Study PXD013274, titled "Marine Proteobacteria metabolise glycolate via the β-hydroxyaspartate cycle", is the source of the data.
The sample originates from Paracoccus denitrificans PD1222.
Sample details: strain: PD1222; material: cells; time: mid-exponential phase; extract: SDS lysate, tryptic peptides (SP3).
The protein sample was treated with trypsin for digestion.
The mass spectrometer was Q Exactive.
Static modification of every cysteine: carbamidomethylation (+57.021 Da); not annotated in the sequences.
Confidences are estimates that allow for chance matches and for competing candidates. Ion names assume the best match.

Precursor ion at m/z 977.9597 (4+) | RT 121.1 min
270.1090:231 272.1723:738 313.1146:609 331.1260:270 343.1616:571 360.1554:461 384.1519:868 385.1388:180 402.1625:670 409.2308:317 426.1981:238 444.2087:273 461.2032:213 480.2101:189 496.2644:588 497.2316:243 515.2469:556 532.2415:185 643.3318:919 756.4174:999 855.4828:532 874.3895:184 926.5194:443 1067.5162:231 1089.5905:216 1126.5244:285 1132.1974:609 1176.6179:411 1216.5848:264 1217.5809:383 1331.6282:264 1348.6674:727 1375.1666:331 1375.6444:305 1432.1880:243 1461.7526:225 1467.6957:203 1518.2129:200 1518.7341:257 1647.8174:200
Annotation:
756.4174: y6
643.3318: y5
272.1723: y2
1348.6674: y12
402.1625: internal NDTA
313.1146: internal NDT-H2O
1132.1974: y30^3
496.2644: y4
343.1616: b3
515.2469: b5
855.4828: y7
360.1554: internal PDF
926.5194: y8
1176.6179: y10
1375.1666: y24^2
409.2308: y3
444.2087: b4
331.1260: internal NDT
1216.5848: y21^2
1331.6282: y23^2
1432.1880: y25^2
497.2316: b5-H2O
426.1981: b4-H2O
1067.5162: y18^2
1461.7526: y13
1089.5905: y9
461.2032: internal PDFT
1467.6957: y26^2
1518.2129: y27^2
1647.8174: y14
532.2415: internal PDFTA
874.3895: b8
Shortlist:
1) INDTAPDFTANSTEGQISFHDWIGDSYAVLFSHPR (99%)
Monoisotopic mass: 3907.8078 Da | Precursor mass error: +0.5 ppm | Intensity explained: 83% | Backbone bonds with an ion: 22 of 34 | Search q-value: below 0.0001 | Protein match: Thioredoxin peroxidase (Pden_2756, A1B5P6) | Organism: Paracoccus denitrificans | Precursor neutral mass: 3907.810 Da